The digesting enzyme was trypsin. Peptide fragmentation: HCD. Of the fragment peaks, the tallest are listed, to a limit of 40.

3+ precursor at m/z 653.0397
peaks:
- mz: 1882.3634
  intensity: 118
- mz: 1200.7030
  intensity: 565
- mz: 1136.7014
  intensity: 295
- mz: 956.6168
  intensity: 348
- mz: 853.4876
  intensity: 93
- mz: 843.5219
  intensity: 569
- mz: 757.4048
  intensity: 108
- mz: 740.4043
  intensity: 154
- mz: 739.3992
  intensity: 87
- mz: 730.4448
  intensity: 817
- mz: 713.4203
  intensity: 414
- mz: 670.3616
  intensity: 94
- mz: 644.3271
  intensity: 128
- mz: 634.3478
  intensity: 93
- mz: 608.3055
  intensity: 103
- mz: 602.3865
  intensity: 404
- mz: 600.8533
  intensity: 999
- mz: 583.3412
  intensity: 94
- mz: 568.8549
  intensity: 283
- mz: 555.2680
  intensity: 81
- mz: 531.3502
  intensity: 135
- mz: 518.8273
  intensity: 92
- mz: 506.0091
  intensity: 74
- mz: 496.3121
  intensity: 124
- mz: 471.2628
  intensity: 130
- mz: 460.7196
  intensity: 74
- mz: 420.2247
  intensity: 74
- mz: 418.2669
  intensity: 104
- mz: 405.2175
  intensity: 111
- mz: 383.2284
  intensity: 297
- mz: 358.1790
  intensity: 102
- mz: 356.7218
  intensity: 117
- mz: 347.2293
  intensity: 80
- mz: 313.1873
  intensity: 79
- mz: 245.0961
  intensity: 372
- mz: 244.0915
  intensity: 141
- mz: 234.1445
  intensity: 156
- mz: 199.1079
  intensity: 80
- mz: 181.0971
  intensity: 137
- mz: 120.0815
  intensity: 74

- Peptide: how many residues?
  The peptide has 19 residues.

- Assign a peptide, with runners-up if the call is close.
  SSSPTIALPM(+15.99)LLQALALSK
How sure: 99%

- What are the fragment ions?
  {"y11^2": 600.8533, "y7": 730.4448, "y8": 843.5219, "y11": 1200.7030, "y7-NH3": 713.4203, "y6": 602.3865, "internal-PM(+15.99)": 245.0961, "y9": 956.6168, "internal-PTIA": 383.2284, "y11-CH4SO": 1136.7014, "y11-CH4SO^2": 568.8549, "y2": 234.1445, "b3-H2O": 244.0915, "internal-PT-H2O": 181.0971, "y5": 531.3502, "internal-LPM(+15.99)L": 471.2628, "b7": 644.3271, "internal-PTIAL": 496.3121, "y7-H2O^2": 356.7218, "b8": 757.4048, "y4": 418.2669, "internal-LPM(+15.99)": 358.1790, "internal-PM(+15.99)LLQA": 670.3616, "b8-H2O": 739.3992, "y3": 347.2293, "internal-PT": 199.1079, "internal-LQA": 313.1873}

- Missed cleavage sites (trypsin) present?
  Count: 0.

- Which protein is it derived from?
  Anaphase-promoting complex subunit 5 (ANAPC5, Q9UJX4), residues 594 to 612.

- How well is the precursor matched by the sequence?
  Against the calculated m/z of 653.0395, the error is +0.4 ppm.

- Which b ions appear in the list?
  b7 and b8.